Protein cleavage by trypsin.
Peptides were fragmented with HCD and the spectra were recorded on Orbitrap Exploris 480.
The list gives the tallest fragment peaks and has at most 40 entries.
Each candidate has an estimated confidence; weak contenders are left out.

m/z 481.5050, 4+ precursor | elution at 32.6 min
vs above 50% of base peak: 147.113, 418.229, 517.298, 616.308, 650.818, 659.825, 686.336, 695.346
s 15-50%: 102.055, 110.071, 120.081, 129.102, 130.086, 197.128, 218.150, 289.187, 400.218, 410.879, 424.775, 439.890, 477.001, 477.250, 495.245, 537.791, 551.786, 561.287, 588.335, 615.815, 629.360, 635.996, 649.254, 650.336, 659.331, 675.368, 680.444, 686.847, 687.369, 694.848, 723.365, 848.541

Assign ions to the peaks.
- 147.113: y1 +K
- 218.150: y2 +A
- 289.187: y3 +A
- 418.229: y4 +E
- 517.298: y5 +V
- 588.335: y6 +A
- 675.368: y7 +S
- 629.360: y12(2+)
- 561.287: y16(3+)
- 129.102: y1-H2O
- 130.086: y1-NH3
- 400.218: y4-H2O
- 649.254: b6-NH3
- 495.245: b9-NH3(2+)
- 551.786: b10-NH3(2+)
- 615.815: b11-H2O(2+)
- 616.308: b11-NH3(2+)
- 659.331: b12-H2O(2+)
- 659.825: b12-NH3(2+)
- 694.848: b13-H2O(2+)
- 695.346: b13-NH3(2+)
- 477.001: parent-H2O(4+)
- 477.250: parent-NH3(4+)
- 102.055: imm(E)
- 110.071: imm(H)

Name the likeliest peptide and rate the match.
{"QIDGHDIRAIESAVEAAK": "99%"}

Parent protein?
Transketolase (Amuc_0530, B2UNZ8), residues 226 to 243.